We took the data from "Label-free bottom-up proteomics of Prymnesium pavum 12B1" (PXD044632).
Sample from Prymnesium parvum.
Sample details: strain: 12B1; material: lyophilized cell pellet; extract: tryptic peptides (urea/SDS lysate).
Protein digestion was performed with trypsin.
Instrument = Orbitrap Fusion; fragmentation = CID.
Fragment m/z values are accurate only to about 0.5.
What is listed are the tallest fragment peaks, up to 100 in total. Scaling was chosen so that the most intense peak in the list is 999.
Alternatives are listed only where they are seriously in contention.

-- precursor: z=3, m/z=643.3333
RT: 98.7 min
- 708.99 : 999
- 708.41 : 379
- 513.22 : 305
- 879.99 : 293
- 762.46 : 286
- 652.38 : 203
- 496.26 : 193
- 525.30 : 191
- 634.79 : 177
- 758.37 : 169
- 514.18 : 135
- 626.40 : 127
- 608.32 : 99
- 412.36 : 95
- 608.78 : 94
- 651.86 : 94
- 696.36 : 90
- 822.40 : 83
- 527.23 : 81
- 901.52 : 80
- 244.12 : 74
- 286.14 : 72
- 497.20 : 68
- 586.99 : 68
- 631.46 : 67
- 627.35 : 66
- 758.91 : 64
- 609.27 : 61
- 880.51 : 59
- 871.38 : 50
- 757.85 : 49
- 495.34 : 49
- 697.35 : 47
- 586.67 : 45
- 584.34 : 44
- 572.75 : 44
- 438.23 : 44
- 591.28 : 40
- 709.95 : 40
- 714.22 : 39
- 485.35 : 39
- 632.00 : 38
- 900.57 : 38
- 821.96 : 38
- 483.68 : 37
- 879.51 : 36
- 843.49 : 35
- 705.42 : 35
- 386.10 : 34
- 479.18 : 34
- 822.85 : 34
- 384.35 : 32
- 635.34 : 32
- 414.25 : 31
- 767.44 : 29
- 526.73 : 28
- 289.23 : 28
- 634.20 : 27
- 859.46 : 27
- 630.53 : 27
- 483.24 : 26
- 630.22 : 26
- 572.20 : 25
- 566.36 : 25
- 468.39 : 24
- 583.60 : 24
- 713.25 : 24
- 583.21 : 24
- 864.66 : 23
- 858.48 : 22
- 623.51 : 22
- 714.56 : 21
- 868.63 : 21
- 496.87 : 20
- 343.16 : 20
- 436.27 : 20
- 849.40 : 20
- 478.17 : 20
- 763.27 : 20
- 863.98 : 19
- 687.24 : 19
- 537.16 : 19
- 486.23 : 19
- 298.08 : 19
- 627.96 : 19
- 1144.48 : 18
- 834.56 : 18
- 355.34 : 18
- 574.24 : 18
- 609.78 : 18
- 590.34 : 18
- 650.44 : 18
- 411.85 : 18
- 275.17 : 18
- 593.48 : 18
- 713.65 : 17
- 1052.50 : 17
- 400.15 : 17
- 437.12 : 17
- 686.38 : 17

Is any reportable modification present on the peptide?
No modifications to list.

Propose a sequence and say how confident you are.
GLDQVISYSVVHPTWAR, 0.99

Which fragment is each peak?
286.14 = b3, 483.24 = y8(2+), 496.26 = b5-NH3, 513.22 = b5, 514.18 = b5 iso1, 527.23 = y9(2+), 608.78 = y10(2+), 626.40 = b6, 627.35 = b6 iso1, 630.22 = y5, 651.86 = y11(2+), 696.36 = b7-NH3, 697.35 = b7-NH3 iso1, 708.41 = y12(2+), 713.25 = b7, 758.37 = y13(2+), 767.44 = y6, 822.40 = y14(2+), 879.51 = y15(2+)

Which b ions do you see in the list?
b3, b5, b6 and b7.

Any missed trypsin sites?
Missed sites: 0.

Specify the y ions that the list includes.
y5, y6, y8, y9, y10, y11, y12, y13, y14 and y15.

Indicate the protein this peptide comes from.
GST C-terminal domain-containing protein (AB1Y20_000198, A0AB34K7T5), residues 95 to 111.